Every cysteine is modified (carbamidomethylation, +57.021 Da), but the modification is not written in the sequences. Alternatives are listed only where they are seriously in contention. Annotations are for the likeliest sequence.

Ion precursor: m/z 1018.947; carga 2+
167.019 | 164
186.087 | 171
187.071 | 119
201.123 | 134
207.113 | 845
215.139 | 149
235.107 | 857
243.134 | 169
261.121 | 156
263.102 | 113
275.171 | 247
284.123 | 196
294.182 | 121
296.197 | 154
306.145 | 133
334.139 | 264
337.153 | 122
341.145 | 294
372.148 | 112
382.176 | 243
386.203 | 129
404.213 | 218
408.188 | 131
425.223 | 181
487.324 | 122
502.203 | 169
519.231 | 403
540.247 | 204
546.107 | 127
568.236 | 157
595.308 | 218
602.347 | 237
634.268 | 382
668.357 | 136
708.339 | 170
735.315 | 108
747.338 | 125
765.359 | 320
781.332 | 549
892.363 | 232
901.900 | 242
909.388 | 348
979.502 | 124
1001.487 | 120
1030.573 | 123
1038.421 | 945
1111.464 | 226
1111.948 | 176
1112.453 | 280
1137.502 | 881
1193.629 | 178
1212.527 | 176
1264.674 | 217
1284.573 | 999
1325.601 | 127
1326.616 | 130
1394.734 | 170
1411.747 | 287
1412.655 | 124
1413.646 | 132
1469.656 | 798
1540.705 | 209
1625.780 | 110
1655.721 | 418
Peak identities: {"y(3) +GAK": 275.171, "y(4) +E": 404.213, "y(5) +D": 519.231, "y(6) +D": 634.268, "y(7) +F": 781.332, "y(8) +Q": 909.388, "y(9) +E": 1038.421, "y(10) +V": 1137.502, "y(11) +F": 1284.573, "y(12) +Q": 1412.655, "y(13) +G": 1469.656, "y(14) +A": 1540.705, "y(15) +N(deam)": 1655.721, "y(16) 2+ +F": 901.900, "b(2) +SF": 235.107, "b(3) +F": 382.176, "b(5) +N(deam)A": 568.236, "y(2)-NH3": 201.123, "y(4)-H2O": 386.203, "y(8)-NH3": 892.363, "b(7)-H2O": 735.315, "b(10)-NH3": 1111.464, "a(2)": 207.113, "a(5)": 540.247, "internal GQ": 186.087, "internal N(deam)A": 187.071, "internal FN(deam)": 263.102, "internal FN(deam)A": 334.139, "internal N(deam)AGQ": 372.148, "y(12) isotope": 1413.646}
Candidates:
  SFFN(deam)AGQFVEQFDDEGAK, 99%
Molecular formula: C92H125N21O32; Calculated monoisotopic mass: 2035.8800 Da; Bond coverage: 14 of 17; Source protein: Hydrogenase small subunit (mbhS1, O66894); Organism: Aquifex aeolicus; Measured neutral mass: 2035.879 Da; Order not shown by the fragments: S1-F2, G16-K18

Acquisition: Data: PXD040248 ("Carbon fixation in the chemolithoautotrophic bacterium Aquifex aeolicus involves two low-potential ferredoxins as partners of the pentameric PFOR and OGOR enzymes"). Sample origin: Aquifex aeolicus. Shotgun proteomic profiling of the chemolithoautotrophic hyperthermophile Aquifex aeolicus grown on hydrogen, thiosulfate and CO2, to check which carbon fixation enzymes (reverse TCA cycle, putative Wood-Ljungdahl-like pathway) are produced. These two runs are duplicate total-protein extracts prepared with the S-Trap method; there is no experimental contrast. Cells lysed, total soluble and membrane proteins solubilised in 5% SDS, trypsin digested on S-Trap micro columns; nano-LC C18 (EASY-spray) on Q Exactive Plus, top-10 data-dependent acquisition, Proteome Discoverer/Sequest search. Sample conditions: strain: VF5; material: cells; medium: SME mineral medium with thiosulfate under H2/CO2; time: late exponential phase; extract: total protein extract (5% SDS), S-Trap digestion. Proteolysis was carried out with trypsin. Fragmentation type: HCD.